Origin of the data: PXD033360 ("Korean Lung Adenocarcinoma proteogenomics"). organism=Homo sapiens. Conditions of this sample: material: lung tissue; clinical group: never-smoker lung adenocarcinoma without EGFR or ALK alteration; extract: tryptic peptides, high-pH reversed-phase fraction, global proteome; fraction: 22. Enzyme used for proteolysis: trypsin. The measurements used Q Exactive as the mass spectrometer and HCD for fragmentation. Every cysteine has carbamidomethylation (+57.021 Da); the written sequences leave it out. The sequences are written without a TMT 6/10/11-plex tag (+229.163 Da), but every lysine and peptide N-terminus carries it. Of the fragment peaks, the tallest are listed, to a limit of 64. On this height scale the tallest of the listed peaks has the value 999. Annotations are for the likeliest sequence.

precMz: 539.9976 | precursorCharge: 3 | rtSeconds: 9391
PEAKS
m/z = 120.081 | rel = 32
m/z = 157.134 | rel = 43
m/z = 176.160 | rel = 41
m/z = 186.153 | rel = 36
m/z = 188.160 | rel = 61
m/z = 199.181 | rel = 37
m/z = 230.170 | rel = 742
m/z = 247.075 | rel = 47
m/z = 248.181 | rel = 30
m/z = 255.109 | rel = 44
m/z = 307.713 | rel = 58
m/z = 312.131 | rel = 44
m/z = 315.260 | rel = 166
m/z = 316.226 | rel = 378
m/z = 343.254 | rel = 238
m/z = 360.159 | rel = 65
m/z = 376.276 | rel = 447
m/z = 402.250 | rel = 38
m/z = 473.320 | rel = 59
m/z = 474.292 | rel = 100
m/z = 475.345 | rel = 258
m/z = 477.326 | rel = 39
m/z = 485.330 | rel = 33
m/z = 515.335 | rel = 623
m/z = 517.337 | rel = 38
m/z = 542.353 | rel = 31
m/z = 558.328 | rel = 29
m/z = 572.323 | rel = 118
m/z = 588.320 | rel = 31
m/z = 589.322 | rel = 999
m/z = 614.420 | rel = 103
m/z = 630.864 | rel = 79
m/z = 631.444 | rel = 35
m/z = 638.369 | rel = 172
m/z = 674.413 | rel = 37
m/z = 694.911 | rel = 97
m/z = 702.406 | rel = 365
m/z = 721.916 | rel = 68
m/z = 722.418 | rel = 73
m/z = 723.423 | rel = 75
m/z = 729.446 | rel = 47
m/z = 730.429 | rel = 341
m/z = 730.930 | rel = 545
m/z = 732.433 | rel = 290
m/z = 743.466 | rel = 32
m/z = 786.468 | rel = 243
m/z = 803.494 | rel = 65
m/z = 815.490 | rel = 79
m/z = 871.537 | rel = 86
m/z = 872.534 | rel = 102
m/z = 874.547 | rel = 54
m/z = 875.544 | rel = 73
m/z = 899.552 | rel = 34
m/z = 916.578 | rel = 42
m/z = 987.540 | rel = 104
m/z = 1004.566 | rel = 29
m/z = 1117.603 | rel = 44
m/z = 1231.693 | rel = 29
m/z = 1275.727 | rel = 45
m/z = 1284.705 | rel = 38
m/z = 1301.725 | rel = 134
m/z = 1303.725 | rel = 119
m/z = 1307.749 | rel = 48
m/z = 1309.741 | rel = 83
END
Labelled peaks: 376.276: y1 | 475.345: y2 | 631.444: y3 | 316.226: y3++ | 803.494: y5 | 402.250: y5++ | 916.578: y6 | 515.335: y7++ | 1275.727: y9 | 638.369: y9++ | 343.254: b1 | 474.292: b2 | 589.322: b3 | 702.406: b4 | 815.490: b5 | 987.540: b7 | 572.323: b8++ | 614.420: y3-NH3 | 307.713: y3-NH3++ | 729.446: y4-NH3 | 786.468: y5-NH3 | 899.552: y6-NH3 | 315.260: a1 | 674.413: a4 | 247.075: int. MD | 360.159: int. MDL | 230.170: tag ion
Putative peptide: IMDLLGDRVK (prob. 0.99)
Monoisotopic mass: 1616.9689 Da | Precursor mass error: +1.3 ppm | From protein: Amine oxidase [flavin-containing] B (MAOB, P27338) | Position in protein: 221-230 | Precursor neutral mass: 1616.971 Da | Order taken from the database: G6-D7